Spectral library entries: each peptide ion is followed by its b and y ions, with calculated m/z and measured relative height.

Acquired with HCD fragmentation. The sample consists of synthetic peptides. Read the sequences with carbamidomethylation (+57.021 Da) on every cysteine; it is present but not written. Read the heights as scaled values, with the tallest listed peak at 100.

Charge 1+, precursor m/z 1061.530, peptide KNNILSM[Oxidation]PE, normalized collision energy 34
243.145	27	b2
245.113	81	y2
357.188	37	b3
392.149	21	y3
470.272	84	b4
479.181	6	y4
583.356	100	b5
592.265	7	y5
670.388	51	b6
817.424	59	b7

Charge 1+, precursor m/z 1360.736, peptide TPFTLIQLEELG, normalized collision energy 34
189.123	2	y2
199.108	16	b2
346.176	100	b3
447.224	77	b4
560.308	82	b5
673.392	39	b6
688.351	4	y6
801.435	24	y7
801.451	24	b7
914.519	10	y8
914.535	10	b8
1043.577	5	b9
1172.620	2	b10

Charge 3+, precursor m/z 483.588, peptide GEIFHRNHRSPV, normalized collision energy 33
187.071	22	b2
215.139	27	y2
433.241	13	y7 2+
501.771	29	y8 2+
575.305	100	y9 2+
631.847	68	y10 2+
709.374	10	y6

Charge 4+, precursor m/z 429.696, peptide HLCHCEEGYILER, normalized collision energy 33
175.119	42	y1
209.126	4	y3 2+
251.150	12	b2
265.668	2	y4 2+
274.624	2	b4 2+
304.162	36	y2
354.639	12	b5 2+
411.181	5	b3
417.246	100	y3
419.160	23	b6 2+
483.681	21	b7 2+
512.192	68	b8 2+
530.330	17	y4
548.240	10	b4
593.724	5	b9 2+
693.393	1	y5
708.270	3	b5
837.313	2	b6
966.356	1	b7
1023.377	9	b8
1186.440	1	b9